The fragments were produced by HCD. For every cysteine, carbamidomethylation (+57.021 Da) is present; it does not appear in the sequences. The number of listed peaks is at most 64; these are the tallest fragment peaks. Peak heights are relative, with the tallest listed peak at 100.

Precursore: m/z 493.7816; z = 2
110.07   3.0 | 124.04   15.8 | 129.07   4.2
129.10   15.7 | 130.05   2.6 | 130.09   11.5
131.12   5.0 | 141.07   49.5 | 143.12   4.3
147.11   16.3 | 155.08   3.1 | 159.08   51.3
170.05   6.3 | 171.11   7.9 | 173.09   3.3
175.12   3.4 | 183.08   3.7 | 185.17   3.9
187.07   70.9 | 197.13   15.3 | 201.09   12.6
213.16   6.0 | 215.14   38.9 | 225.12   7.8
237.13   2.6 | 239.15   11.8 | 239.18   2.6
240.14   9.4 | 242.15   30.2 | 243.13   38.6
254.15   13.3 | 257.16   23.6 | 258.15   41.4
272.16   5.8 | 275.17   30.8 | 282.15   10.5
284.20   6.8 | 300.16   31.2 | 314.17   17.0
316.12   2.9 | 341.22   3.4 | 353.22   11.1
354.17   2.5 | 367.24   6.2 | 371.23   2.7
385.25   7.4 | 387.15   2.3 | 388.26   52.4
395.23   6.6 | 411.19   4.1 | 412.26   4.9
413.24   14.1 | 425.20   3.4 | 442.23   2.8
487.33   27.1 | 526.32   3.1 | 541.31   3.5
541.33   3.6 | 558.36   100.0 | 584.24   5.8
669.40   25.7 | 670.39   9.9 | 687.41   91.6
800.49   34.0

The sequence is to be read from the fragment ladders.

The precursor, m/z 493.7816 with charge state 2+, has neutral mass 985.549 Da.

y ions read from the C-terminal end; the starting point is water plus a proton (19.018):
y1 147.11: +128.09 = K
y2 275.17: +128.06 = Q
y3 388.26: +113.09 = L/I
y4 487.33: +99.07 = V
y5 558.36: +71.03 = A
y6 687.41: +129.05 = E
y7 800.49: +113.08 = L/I
Subtracting the last y ion from MH+: 186.07 = a gap (could be W, or A + D, or E + G, in either order)

b ions: N-terminus first, starting mass one proton (1.007):
b(n) 187.07: +186.06 = a gap (could be W, or A + D, or E + G, in either order)
b(n) 300.16: +113.09 = L/I

These singly charged ions give only part of the sequence: <186.06>LEAVLQK. Leu and Ile weigh the same, so both are written L.

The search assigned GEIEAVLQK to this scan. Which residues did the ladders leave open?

GE accounts for the 186.06 gap (calc. 186.064).
The peptide's calculated mass is 985.544 Da.

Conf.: confident
Peak annotations: 147.11 -> y1 | 275.17 -> y2 | 388.26 -> y3 | 487.33 -> y4 | 558.36 -> y5 | 687.41 -> y6 | 800.49 -> y7 | 187.07 -> b2 | 300.16 -> b3 | 129.10 -> y1-H2O | 130.09 -> y1-NH3 | 257.16 -> y2-H2O | 258.15 -> y2-NH3 | 371.23 -> y3-NH3 | 541.33 -> y5-NH3 | 669.40 -> y6-H2O | 670.39 -> y6-NH3 | 282.15 -> b3-H2O | 411.19 -> b4-H2O | 159.08 -> a2 | 272.16 -> a3 | 143.12 -> internal AV-CO | 171.11 -> internal AV | 173.09 -> internal EA-CO | 183.08 -> internal EA-H2O | 185.17 -> internal VL-CO | 201.09 -> internal EA | 213.16 -> internal VL | 215.14 -> internal EI-CO | 225.12 -> internal EI-H2O | 242.15 -> internal LQ | 243.13 -> internal EI | 284.20 -> internal AVL | 314.17 -> internal IEA | 341.22 -> internal VLQ | 412.26 -> internal AVLQ | 413.24 -> internal IEAV